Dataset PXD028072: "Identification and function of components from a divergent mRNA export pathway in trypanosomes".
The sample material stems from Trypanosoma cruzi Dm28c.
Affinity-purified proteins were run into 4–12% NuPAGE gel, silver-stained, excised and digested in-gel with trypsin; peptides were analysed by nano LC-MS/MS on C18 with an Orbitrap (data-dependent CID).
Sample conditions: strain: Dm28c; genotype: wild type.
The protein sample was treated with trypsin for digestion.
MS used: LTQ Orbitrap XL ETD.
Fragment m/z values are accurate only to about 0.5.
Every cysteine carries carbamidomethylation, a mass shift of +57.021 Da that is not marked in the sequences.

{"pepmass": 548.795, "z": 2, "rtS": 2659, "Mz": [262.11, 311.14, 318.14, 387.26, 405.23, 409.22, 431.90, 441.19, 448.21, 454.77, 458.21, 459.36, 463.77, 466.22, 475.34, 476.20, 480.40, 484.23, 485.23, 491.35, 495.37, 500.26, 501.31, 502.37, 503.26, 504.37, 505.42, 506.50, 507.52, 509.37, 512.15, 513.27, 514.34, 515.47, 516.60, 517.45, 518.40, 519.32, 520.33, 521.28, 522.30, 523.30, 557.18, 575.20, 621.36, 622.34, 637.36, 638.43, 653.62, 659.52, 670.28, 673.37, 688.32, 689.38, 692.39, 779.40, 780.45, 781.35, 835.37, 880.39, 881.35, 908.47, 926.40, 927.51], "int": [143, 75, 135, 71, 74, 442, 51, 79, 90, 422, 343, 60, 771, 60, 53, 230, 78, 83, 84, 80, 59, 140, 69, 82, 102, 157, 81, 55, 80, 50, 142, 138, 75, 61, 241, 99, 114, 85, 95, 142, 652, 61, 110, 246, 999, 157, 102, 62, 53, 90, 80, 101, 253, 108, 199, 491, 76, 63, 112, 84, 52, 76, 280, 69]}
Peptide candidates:
- AVM[+15.9949]SAVLFSR: secure
Chemical formula: C48H81N13O14S | Cleavages seen: 7 of 9 | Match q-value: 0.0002 | Protein: Calcium-transporting ATPase (TCDM_06126, V5BLM1) | Protein positions: 663-672 | Measured neutral mass: 1095.575 Da
What each peak is:
mz,ion
262.11,y2
311.14,y5++
318.14,b3
387.26,b4-H2O
405.23,b4
409.22,y3
448.21,a5
454.77,y8-H2O++
458.21,b5-H2O
459.36,b5-H2O 13C
463.77,y8++
476.20,b5
522.30,y4
523.30,y4 13C
557.18,b6-H2O
575.20,b6
621.36,y5
622.34,y5 13C
670.28,b7-H2O
688.32,b7
689.38,b7 13C
692.39,y6
779.40,y7
780.45,y7 13C
835.37,b8
908.47,y8-H2O
926.40,y8
927.51,y8 13C